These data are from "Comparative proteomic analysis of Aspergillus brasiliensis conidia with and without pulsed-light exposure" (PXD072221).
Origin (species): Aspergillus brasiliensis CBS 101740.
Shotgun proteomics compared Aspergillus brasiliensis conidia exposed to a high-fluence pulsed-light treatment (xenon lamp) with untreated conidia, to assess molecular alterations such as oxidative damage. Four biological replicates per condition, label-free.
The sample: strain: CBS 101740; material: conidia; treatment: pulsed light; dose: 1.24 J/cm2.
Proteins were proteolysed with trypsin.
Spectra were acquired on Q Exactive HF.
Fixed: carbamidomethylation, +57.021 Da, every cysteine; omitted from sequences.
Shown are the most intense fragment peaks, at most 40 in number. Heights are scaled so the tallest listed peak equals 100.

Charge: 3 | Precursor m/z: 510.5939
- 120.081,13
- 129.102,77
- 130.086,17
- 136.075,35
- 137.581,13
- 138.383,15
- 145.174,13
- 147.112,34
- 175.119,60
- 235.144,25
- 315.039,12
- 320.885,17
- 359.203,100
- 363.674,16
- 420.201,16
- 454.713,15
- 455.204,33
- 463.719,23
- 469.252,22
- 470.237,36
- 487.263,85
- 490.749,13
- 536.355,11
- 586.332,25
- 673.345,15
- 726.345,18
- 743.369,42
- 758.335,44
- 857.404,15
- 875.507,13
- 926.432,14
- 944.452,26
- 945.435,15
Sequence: QIRDTENSVQPSR (confident, 99%)
PTMs: none | Chemical formula: C61H104N22O24 | Calculated monoisotopic mass: 1528.7594 Da | Share of listed intensity explained: 54% | Bond coverage: 6 of 12 | Residues whose order the peaks leave open: Q1-E6, P11-S12
Assignments: 175.12 -> y1, 359.20 -> y3, 487.26 -> y4, 586.33 -> y5, 743.37 -> b6, 857.40 -> b7, 944.45 -> b8, 469.25 -> y4-H2O, 470.24 -> y4-NH3, 726.35 -> b6-NH3, 363.67 -> b6-NH3++, 420.20 -> b7-H2O++, 926.43 -> b8-H2O, 463.72 -> b8-H2O++